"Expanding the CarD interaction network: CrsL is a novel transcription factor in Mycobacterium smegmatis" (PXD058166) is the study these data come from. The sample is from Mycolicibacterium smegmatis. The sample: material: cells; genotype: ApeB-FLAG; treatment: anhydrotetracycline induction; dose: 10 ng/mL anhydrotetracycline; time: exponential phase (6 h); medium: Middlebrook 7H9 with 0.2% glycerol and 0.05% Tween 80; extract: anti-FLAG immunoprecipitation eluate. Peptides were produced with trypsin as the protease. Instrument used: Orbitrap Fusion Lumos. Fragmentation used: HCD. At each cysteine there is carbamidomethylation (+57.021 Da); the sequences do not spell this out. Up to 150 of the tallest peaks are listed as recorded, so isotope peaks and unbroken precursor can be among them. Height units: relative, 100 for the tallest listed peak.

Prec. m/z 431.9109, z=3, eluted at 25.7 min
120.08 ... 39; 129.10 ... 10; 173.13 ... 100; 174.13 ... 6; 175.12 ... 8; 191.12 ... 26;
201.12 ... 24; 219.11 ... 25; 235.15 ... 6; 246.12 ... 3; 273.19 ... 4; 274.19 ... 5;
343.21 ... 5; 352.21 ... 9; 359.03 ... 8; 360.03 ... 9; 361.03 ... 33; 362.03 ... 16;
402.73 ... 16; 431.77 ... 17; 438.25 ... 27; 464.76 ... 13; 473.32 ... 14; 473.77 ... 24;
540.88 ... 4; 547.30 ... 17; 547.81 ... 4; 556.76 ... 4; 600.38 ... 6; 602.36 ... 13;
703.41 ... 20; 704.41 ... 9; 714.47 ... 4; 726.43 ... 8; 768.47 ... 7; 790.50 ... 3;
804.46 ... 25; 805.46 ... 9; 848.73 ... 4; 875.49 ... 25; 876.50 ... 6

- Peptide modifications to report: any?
  No reportable modification.

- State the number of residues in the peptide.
  Its length is 12 residues.

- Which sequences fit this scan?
  #1 SLFAATTEAKVR - firm, 99%

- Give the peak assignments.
  y1 = 175.12; y2 = 274.19; y4 = 473.32; y5 = 602.36; y6 = 703.41; y6²⁺ = 352.21; y7 = 804.46; y7²⁺ = 402.73; y8 = 875.49; y8²⁺ = 438.25; y9²⁺ = 473.77; y10²⁺ = 547.30; b2 = 201.12; y6-H2O²⁺ = 343.21; y9-H2O²⁺ = 464.76; a2 = 173.13; FA-CO internal = 191.12; FA internal = 219.11; F immonium = 120.08; a2 M+1 = 174.13; y10²⁺ M+1 = 547.81; y6 M+1 = 704.41; y7 M+1 = 805.46; y8 M+1 = 876.50

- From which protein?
  UvrABC system protein A (uvrA, A0QYW4), residues 723 to 734.